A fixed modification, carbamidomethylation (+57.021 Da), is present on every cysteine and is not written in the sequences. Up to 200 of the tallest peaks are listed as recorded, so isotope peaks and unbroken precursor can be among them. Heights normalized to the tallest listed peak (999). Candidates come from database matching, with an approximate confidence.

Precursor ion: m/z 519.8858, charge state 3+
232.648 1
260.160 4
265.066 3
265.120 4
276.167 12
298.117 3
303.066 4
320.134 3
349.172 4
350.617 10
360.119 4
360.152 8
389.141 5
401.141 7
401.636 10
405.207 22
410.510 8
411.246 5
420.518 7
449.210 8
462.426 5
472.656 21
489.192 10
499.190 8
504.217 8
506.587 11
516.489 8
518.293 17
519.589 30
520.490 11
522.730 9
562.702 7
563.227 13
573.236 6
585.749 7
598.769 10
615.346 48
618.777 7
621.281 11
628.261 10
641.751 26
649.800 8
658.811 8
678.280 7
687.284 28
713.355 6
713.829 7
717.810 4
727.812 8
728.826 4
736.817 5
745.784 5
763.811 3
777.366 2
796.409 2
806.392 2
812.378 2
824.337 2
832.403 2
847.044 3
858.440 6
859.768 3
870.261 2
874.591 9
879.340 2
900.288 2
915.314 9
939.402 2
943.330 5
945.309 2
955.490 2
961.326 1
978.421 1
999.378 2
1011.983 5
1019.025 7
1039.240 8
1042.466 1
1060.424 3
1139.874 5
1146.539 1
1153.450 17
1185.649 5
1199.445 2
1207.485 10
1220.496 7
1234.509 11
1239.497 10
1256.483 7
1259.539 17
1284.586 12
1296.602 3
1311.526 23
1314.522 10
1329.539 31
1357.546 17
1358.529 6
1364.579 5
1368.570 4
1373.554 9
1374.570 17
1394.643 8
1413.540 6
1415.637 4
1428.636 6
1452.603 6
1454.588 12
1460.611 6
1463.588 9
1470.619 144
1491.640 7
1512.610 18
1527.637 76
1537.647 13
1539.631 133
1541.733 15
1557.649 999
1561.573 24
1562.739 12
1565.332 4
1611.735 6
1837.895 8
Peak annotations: 276.167 -> y2 | 405.207 -> y3 | 615.346 -> y5 | 858.440 -> y7 | 1373.554 -> y11 | 687.284 -> y11^2 | 1470.619 -> y12 | 1153.450 -> b10 | 678.280 -> y11-18^2 | 1452.603 -> y12-18 | 1557.649 -> parent
Candidate peptides:
1. SPDFTNENPLETR, carrying a calcium ion in place of two protons (+37.947 Da) at an undetermined site (0.40)

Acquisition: Sample from Homo sapiens. The sample: strain: Caco-2; material: cells. For digestion, trypsin was used. The mass spectrometer was Q Exactive. Multiply charged fragments may be listed at their singly charged m/z, since the data were charge-deconvoluted.